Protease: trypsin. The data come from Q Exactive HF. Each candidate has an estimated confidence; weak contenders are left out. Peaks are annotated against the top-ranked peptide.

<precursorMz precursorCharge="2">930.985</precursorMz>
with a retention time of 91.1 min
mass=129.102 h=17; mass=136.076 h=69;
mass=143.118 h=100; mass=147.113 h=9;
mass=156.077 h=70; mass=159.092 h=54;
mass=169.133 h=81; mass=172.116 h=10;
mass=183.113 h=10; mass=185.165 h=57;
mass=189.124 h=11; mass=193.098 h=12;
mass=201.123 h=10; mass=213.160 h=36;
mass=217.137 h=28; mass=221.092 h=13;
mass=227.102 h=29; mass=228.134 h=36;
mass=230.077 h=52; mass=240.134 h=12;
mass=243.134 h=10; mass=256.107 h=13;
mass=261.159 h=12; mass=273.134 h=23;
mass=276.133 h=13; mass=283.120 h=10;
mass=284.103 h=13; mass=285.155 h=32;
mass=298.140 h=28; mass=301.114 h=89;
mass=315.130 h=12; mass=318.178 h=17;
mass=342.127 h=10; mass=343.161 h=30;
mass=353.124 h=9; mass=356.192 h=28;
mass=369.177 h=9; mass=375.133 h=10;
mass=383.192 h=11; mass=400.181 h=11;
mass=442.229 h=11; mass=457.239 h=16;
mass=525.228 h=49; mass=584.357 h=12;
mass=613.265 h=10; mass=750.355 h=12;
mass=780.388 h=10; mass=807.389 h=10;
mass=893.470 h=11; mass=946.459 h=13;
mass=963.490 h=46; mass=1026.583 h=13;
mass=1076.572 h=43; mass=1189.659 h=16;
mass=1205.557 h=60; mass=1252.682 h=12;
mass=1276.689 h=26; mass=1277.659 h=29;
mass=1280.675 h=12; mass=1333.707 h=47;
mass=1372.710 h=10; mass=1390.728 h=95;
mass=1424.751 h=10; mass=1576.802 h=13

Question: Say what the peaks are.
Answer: a2 at 143.118, y14 at 1390.728, imm. Y at 136.076, imm. W at 159.092, y13 at 1333.707, y9 at 963.490, y10 at 1076.572, b3 at 285.155, internal PEA at 298.140, y12 at 1276.689, y11 at 1189.659, y15 at 1576.802, y9-NH3 at 946.459, b12 at 1280.675, a12 at 1252.682, y17-H2O 2+ at 893.470, y2 at 189.124, y14-H2O at 1372.710, y8 at 807.389

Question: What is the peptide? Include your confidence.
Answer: GLNWGGSLIRPEATGYGL (very high)

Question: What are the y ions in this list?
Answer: y2, y8, y9, y10, y11, y12, y13, y14 and y15.

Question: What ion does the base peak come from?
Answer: The annotation at m/z 143.118 is a2, which stands for the first 2 residues (GL), charge 1+, minus CO.

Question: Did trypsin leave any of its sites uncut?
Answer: Missed sites: 0.